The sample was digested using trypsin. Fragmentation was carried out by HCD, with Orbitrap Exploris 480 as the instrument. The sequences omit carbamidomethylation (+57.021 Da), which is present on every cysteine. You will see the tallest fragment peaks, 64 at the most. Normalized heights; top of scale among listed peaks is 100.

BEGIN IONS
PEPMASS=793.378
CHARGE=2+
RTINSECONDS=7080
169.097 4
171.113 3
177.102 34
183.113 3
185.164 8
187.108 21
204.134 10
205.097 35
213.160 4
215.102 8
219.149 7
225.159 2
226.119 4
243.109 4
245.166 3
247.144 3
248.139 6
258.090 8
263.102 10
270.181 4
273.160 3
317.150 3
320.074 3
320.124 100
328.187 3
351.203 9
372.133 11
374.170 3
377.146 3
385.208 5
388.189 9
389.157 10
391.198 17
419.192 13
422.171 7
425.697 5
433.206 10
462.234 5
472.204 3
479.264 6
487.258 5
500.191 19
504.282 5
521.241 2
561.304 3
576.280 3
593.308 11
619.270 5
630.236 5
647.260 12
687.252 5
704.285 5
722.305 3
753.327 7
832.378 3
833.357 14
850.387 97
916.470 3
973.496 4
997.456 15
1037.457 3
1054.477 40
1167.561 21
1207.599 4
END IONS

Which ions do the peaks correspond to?
204.134 y(2) +GK
351.203 y(3) +F
479.264 y(4) +Q
593.308 y(5) +N
753.327 y(6) +C
850.387 y(7) +P
425.697 y(7)²⁺
997.456 y(8) +F
1054.477 y(9) +G
1167.561 y(10) +L
205.097 b(2) +GF
320.124 b(3) +D
419.192 b(4) +V
187.108 y(2)-NH3
462.234 y(4)-NH3
576.280 y(5)-NH3
833.357 y(7)-NH3
1037.457 y(9)-NH3
177.102 a(2)
391.198 a(4)
171.113 int. LG
185.164 int. VL-CO
213.160 int. VL
215.102 int. DV
243.109 int. NQ
258.090 int. PC
263.102 int. FD
270.181 int. VLG
328.187 int. DVL
372.133 int. PCN
385.208 int. DVLG
500.191 int. PCNQ
647.260 int. PCNQF
704.285 int. PCNQFG

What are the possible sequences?
GFDVLGFPCNQFGK (confidence 0.99)

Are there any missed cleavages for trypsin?
No, none.

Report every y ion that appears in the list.
y2, y3, y4, y5, y6, y7, y8, y9 and y10.

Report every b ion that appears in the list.
b2, b3 and b4.

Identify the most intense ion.
That peak, m/z 320.124, is b(3): the first 3 residues (GFD), charge 1+.